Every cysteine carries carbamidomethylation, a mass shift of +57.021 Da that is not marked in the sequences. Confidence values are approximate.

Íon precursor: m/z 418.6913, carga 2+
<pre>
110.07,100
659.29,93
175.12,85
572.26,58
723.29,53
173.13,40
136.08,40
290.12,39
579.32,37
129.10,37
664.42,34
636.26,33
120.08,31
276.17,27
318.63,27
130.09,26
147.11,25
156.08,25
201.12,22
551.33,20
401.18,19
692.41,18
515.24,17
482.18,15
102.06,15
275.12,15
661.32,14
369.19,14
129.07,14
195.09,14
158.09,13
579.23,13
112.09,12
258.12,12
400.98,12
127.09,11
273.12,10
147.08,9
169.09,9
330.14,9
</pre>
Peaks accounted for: imm R-NH3 112.09, y1-NH3 158.09, a2 173.13, y1 175.12, b2 201.12, y4-CH4SO^2+ 258.12, y4^2+ 290.12, y5^2+ 318.63, y3 482.18, y4-CH4SO 515.24, y5-CH4SO 572.26, y4 579.23, y5 636.26, y6-CH4SO 659.29, y6 723.29
Peptide call: ISGPCM[+15.9949]R (confidence 0.99)
Precursor mass error: +0.0 ppm
Explained intensity: 48%
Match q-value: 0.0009
Precursor neutral mass: 835.368 Da

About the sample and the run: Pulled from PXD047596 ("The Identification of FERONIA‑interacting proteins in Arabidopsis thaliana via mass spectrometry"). Taxonomy: Arabidopsis thaliana. The enzyme used for digestion was trypsin. Instrument: Q Exactive HF-X, HCD.